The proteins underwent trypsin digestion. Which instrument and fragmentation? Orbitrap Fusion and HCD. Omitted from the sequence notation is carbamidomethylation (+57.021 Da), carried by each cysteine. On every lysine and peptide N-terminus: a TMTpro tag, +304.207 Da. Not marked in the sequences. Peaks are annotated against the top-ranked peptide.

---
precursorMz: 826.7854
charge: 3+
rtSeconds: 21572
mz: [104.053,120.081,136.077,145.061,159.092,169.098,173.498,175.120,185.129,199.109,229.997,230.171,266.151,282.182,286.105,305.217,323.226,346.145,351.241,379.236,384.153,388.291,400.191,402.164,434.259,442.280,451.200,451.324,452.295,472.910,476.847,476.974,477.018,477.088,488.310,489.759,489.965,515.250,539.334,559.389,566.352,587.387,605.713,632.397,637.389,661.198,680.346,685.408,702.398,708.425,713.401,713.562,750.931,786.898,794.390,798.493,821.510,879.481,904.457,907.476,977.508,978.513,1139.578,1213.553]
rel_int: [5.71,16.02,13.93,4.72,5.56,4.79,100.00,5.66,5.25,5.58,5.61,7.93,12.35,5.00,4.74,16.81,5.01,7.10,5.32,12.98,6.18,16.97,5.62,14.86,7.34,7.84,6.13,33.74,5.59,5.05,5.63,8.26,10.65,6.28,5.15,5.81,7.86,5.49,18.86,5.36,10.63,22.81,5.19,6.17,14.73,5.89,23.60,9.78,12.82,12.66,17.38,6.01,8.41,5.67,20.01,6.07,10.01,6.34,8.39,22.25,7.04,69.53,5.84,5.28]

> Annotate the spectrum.
159.092 → immonium W
266.151 → internal APP
282.182 → internal LAP
305.217 → whole tag
379.236 → internal LAPP
434.259 → b1
451.324 → y1
566.352 → y2
637.389 → y3
680.346 → internal PPALWD
702.398 → y10^2
708.425 → y4
750.931 → y11^2
794.390 → b5
821.510 → y5
879.481 → a6
907.476 → b6
978.513 → b7

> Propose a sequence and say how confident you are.
ESDTGLAPPALWDLAADK (prob. 0.99)

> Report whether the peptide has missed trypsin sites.
The peptide contains none.

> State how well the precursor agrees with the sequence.
The deviation from the calculated m/z of 826.7839 is +1.8 ppm.

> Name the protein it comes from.
26S proteasome regulatory subunit 7 (Psmc2, P46471), residues 67 to 84.